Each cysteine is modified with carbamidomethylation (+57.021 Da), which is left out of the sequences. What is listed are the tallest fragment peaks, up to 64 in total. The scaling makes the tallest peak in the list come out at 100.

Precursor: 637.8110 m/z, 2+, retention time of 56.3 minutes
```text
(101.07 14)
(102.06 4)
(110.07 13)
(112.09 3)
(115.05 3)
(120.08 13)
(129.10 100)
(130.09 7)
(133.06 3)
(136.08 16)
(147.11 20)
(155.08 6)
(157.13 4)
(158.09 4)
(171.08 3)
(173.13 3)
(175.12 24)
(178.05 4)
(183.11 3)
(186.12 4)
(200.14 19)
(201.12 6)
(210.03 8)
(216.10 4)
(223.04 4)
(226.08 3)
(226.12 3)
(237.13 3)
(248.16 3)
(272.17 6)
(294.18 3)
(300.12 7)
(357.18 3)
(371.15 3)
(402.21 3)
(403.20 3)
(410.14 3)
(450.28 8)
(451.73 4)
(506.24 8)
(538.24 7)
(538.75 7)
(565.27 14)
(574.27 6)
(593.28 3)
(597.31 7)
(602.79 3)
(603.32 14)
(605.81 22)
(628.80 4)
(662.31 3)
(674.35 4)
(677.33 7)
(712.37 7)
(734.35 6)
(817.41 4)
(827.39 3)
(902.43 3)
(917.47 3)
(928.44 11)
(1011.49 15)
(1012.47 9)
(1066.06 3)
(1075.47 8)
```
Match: AKM[Oxidation]TDFDRFK
Match probability: 90%
Modified residues: oxidation on M3
Chemical formula: C56H87N15O17S
Calculated mass: 1273.6125 Da
Precursor mass error: -4.0 ppm
Explained intensity: 51%
Cleavages seen: 7 of 9
From protein: Large ribosomal subunit protein eL14 (RPL14, P50914)
Protein's organism: Homo sapiens
Precursor neutral mass: 1273.607 Da
Order not shown by the fragments: A1-K2, F6-D7
Peaks accounted for: 112.09 (R-17 immonium) | 120.08 (F immonium) | 129.10 (y1-18) | 130.09 (y1-17) | 147.11 (y1) | 183.11 (b2-17) | 200.14 (b2) | 294.18 (y2) | 450.28 (y3) | 506.24 (y8-64^2) | 538.24 (y8^2) | 538.75 (y8^2 iso1) | 593.28 (y9-18^2) | 605.81 (precursor-64^2) | 628.80 (precursor-18^2) | 712.37 (y5) | 827.39 (y6) | 928.44 (y7) | 1011.49 (y8-64) | 1075.47 (y8)

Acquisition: The sample was taken from Homo sapiens. Sample details: strain: primary erythroid progenitor (CFU-E) cells; material: whole cell lysate; clinical group: healthy donor; treatment: unstimulated, growth factor deprived; method: label-free LC-MS/MS, Q Exactive. The proteins had been digested by trypsin. The fragments were produced by HCD.